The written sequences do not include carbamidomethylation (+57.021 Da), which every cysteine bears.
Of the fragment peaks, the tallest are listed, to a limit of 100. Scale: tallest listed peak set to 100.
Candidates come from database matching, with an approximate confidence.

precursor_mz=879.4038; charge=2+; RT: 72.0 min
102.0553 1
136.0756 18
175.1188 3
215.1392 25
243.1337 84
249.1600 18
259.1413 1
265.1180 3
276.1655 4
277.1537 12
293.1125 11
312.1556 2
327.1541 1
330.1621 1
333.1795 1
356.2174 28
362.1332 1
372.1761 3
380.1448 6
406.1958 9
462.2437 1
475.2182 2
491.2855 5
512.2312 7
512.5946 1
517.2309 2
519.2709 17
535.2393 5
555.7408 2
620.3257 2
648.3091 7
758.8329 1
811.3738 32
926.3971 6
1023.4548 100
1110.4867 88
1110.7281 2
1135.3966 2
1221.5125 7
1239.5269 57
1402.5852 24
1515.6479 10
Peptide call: LELYESPDYEGWTR
Reliability: 0.99
Modifications: none
Chemical formula: C80H112N18O27
Theoretical neutral mass: 1756.7944 Da
Precursor mass error: -0.8 ppm
Matched intensity: 96%
Bond coverage: 11 of 13
Protein match: Cytosol aminopeptidase (S-Lap4, Q95R35)
Organism: Drosophila melanogaster
Order not shown by the fragments: L1-E2, Y4-E5
Fragment annotation: immonium E = 102.0553, immonium Y = 136.0756, y1 = 175.1188, a2 = 215.1392, b2 = 243.1337, LY-CO internal = 249.1600, y2-NH3 = 259.1413, YE-CO internal = 265.1180, y2 = 276.1655, LY internal = 277.1537, YE internal = 293.1125, b3 = 356.2174, YES-H2O internal = 362.1332, YES internal = 380.1448, ELY internal = 406.1958, y3 = 462.2437, y8(2+) = 512.2312, y4 = 519.2709, ELYE internal = 535.2393, y9(2+) = 555.7408, y5 = 648.3091, y6 = 811.3738, y7 = 926.3971, y8 = 1023.4548, b9 = 1110.4867, b10-H2O = 1221.5125, b10 = 1239.5269, y11 = 1402.5852, y12 = 1515.6479

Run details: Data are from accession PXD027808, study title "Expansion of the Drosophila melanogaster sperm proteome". Taxonomy: Drosophila melanogaster. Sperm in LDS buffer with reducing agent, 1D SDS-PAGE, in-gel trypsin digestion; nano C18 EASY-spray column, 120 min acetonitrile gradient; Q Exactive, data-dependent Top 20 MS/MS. Recorded for this sample: strain: w1118; material: sperm from seminal vesicles; time: 7 days old; medium: cornmeal medium. The digesting enzyme was trypsin. The measurements were made on Q Exactive.